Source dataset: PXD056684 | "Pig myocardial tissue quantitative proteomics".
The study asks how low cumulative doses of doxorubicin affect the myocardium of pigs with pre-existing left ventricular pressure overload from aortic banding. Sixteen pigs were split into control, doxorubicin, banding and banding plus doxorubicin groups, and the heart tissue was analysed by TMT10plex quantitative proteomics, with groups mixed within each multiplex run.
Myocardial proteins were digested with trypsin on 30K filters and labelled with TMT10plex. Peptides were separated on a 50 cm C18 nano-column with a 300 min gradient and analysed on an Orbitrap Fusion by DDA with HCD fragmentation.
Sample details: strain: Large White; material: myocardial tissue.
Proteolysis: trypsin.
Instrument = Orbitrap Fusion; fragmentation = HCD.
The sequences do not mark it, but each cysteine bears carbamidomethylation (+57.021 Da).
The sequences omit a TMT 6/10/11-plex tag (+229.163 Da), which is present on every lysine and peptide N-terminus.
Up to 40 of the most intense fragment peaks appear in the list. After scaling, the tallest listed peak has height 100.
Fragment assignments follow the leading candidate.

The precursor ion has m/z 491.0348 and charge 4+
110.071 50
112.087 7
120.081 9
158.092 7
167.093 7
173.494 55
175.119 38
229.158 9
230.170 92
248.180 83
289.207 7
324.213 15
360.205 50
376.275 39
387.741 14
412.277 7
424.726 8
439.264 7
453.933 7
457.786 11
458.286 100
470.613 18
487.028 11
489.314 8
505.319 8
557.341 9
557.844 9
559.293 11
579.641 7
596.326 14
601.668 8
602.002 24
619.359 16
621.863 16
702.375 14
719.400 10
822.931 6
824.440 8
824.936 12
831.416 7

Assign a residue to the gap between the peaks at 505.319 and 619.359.
Peak-to-peak difference 114.040; matches asparagine (N), residue mass 114.043.

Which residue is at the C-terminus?
Lysine, K.

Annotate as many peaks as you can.
376.275 is y1, 505.319 is y2, 619.359 is y3, 557.341 is y5(2+), 621.863 is y6(2+), 229.158 is b2(2+), 719.400 is b4, 360.205 is b4(2+), 424.726 is b5(2+), 702.375 is b4-17, 831.416 is b5-17, 110.071 is immonium H, 112.087 is immonium R-17, 120.081 is immonium F, 230.170 is intact tag, 557.844 is y5(2+) 13C

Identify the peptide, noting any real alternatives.
ARFDEHKNEK (0.99)

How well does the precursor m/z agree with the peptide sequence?
Using the theoretical m/z of 491.0347, one obtains an error of +0.1 ppm.

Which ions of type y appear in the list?
y1, y2, y3, y5 and y6.

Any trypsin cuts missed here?
2 altogether: after R2 and K7.

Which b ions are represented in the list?
b2, b4 and b5.